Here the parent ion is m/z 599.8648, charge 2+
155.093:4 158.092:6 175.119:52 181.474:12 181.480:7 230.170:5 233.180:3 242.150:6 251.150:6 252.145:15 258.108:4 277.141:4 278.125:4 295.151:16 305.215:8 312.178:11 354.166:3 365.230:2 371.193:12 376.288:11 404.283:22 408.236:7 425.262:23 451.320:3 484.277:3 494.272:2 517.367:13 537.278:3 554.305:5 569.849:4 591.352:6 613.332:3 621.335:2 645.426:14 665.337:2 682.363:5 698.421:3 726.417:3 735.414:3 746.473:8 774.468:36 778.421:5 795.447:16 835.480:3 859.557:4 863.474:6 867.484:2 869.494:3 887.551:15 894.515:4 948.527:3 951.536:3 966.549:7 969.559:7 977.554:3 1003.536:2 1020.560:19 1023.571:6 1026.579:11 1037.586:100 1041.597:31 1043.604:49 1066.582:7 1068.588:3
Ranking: {"[TMTpro]-VLQEIHR": "probable, 95%"}
PTMs: a TMTpro tag on the N-terminus
Precursor error: -0.3 ppm
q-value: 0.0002
Observed mass: 1197.715 Da
Stretches of unproven order: none
Fragment ions: y1 175.119; y2 312.178; y3 425.262; y4 554.305; y5 682.363; y6 795.447; b1 404.283; b2 517.367; b3 645.426; b4 774.468; b5 887.551; y1-NH3 158.092; y2-NH3 295.151; y3-NH3 408.236; y4-NH3 537.278; y5-NH3 665.337; y6-NH3 778.421; a1 376.288; a4 746.473; a5 859.557; parent-NH3 2+ 591.352; int(LQ) 242.150; int(IH) 251.150; int(QE) 258.108; int(LQE) 371.193; int(LQEI) 484.277; whole tag 305.215

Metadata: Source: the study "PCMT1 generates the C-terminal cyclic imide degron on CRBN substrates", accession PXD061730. The study's record names Homo sapiens and Mus musculus. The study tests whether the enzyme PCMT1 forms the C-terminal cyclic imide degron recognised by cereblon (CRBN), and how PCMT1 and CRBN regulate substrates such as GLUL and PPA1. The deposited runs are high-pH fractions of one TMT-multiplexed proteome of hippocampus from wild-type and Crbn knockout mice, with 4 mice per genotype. The sample: run type: fraction series; material: hippocampus; tmt channels: wild type and Crbn knockout mice (4 each); fraction: 10. The proteins underwent trypsin digestion. These are HCD spectra acquired on Orbitrap Eclipse.